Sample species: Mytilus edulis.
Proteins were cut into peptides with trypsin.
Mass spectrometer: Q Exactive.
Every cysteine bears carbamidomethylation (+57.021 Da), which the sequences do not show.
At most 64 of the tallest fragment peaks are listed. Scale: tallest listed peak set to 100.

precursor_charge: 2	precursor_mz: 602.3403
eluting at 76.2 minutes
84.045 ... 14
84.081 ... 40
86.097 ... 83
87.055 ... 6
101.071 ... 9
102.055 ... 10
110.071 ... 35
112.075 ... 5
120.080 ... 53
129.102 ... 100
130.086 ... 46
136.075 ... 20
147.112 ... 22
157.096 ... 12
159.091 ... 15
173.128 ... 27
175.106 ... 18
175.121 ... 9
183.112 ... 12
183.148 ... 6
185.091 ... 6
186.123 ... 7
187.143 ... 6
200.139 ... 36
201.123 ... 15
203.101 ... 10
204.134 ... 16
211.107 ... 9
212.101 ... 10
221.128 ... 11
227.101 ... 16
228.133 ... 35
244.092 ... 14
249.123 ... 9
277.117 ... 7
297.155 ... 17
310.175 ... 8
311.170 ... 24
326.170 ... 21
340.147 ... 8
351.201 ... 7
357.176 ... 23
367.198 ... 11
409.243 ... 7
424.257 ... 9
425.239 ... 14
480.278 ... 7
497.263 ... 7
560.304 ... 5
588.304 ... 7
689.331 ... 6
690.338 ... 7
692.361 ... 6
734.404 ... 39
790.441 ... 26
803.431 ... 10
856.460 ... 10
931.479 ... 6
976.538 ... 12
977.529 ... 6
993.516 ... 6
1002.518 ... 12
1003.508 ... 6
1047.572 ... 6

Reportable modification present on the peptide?
No modifications to list.

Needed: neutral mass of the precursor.
That works out to 1202.666 Da: (m/z − 1.00728) × 2.

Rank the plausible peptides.
LNEIPEVVYK
P(correct): 0.90

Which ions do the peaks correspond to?
147.112 y1; 310.175 y2; 409.243 y3; 734.404 y6; 976.538 y8; 228.133 b2; 357.176 b3; 129.102 y1-18; 130.086 y1-17; 211.107 b2-17; 340.147 b3-17; 200.139 a2; 326.170 internal PEV; 425.239 internal PEVV; 588.304 internal PEVVY; 84.045 Imm-E-18; 84.081 Imm-K-17; 86.097 Imm-L/I; 87.055 Imm-N; 102.055 Imm-E; 136.075 Imm-Y

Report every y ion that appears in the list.
y1, y2, y3, y6 and y8.

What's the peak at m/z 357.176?
The ion b3 accounts for m/z 357.176: the first 3 residues (LNE), charge 1+.

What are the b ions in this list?
b2 and b3.

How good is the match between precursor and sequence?
Calculated m/z 602.3346 implies an error of +9.4 ppm.